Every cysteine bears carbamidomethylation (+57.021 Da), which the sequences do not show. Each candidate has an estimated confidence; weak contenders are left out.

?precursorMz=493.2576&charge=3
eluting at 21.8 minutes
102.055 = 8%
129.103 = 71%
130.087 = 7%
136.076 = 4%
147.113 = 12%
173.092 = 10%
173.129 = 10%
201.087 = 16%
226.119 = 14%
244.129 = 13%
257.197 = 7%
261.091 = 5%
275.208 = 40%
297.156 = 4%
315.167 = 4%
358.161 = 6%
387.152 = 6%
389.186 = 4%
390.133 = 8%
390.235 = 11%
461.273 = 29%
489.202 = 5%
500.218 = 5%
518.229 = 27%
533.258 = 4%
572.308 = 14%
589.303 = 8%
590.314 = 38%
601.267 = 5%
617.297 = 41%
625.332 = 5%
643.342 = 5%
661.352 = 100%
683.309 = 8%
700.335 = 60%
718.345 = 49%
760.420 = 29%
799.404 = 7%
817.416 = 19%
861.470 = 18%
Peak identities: 661.352 (y_6); 129.103 (y_1-H2O); 700.335 (b_6-H2O); 718.345 (b_6); 617.297 (b_5); 275.208 (y_2); 590.314 (y_5); 760.420 (y_7); 461.273 (y_4); 518.229 (b_4); 817.416 (b_7); 861.470 (y_8); 201.087 (int(AE)); 572.308 (y_5-H2O); 244.129 (int(DK)); 147.113 (y_1); 390.235 (y_3); 173.092 (int(AE-CO)); 102.055 (imm E); 390.133 (int(MEE)); 589.303 (a_5); 257.197 (y_2-H2O); 130.087 (y_1-NH3); 799.404 (b_7-H2O); 358.161 (int(EEV)); 387.152 (int(AEAD)); 643.342 (y_6-H2O); 261.091 (int(ME)); 500.218 (b_4-H2O); 489.202 (int(MEEV)); 389.186 (b_3); 315.167 (int(ADK))
Possible peptides:
#1 KMEEVTVAEADKK (99%)
Mods: none; Molecular formula: C62H108N16O23S; Theoretical neutral mass: 1476.7494 Da; Share of listed intensity explained: 93%; Backbone bonds with an ion: 10 of 12; Protein match: AMP-binding enzyme (FUT82_16200, A0A0B7GZZ9); Observed mass: 1476.751 Da; Residues whose order the peaks leave open: K1-E3

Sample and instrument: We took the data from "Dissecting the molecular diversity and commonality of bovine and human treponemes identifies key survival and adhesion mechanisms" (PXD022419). Conditions of this sample: organism: Treponema phagedenis; material: cell pellet. The digesting enzyme was trypsin. Instrument = Q Exactive.